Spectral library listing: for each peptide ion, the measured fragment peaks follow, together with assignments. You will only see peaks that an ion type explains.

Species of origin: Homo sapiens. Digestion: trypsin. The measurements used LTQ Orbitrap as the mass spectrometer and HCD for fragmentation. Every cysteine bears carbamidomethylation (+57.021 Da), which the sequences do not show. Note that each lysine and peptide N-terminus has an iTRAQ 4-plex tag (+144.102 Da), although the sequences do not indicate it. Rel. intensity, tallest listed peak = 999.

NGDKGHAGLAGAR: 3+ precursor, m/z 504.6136
* m/z=145.109, y=217, id=whole tag
* m/z=158.092, y=99, id=y1-NH3
* m/z=175.119, y=172, id=y1
* m/z=229.130, y=46, id=y2-NH3
* m/z=259.152, y=90, id=b1
* m/z=303.178, y=57, id=y3
* m/z=330.226, y=111, id=KG internal
* m/z=352.202, y=55, id=b4²⁺
* m/z=357.188, y=74, id=y4-NH3
* m/z=374.215, y=269, id=y4
* m/z=380.713, y=81, id=b5²⁺
* m/z=414.174, y=89, id=b3-NH3
* m/z=431.201, y=999, id=b3
* m/z=445.253, y=79, id=GDK internal
* m/z=449.243, y=633, id=b6²⁺
* m/z=484.762, y=227, id=b7²⁺
* m/z=487.298, y=140, id=y5
* m/z=498.611, y=244, id=precursor-H2O³⁺
* m/z=498.942, y=314, id=precursor-NH3³⁺
* m/z=513.272, y=294, id=b8²⁺
* m/z=541.321, y=991, id=y10²⁺
* m/z=544.320, y=821, id=y6
* m/z=569.814, y=71, id=b9²⁺
* m/z=605.334, y=58, id=b10²⁺
* m/z=615.357, y=738, id=y7
* m/z=627.345, y=314, id=y12²⁺
* m/z=633.845, y=93, id=b11²⁺
* m/z=669.362, y=48, id=b12²⁺
* m/z=669.865, y=54, id=b12²⁺ iso1
* m/z=752.416, y=83, id=y8
* m/z=760.418, y=67, id=b5
* m/z=809.436, y=87, id=y9
Match confidence: confident

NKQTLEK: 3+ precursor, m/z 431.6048
* m/z=259.156, y=63, id=b1
* m/z=266.182, y=76, id=b2²⁺
* m/z=291.217, y=999, id=y1
* m/z=330.211, y=224, id=b3²⁺
* m/z=371.730, y=269, id=b4-H2O²⁺
* m/z=380.734, y=106, id=b4²⁺
* m/z=401.266, y=119, id=KQ internal
* m/z=402.249, y=638, id=y2-H2O
* m/z=420.260, y=478, id=y2
* m/z=425.601, y=254, id=precursor-H2O³⁺
* m/z=425.932, y=377, id=precursor-NH3³⁺
* m/z=437.277, y=66, id=b5²⁺
* m/z=501.799, y=72, id=b6²⁺
* m/z=517.830, y=142, id=y6²⁺
* m/z=533.345, y=282, id=y3
* m/z=634.392, y=188, id=y4
* m/z=745.426, y=69, id=y5-NH3
Match confidence: confident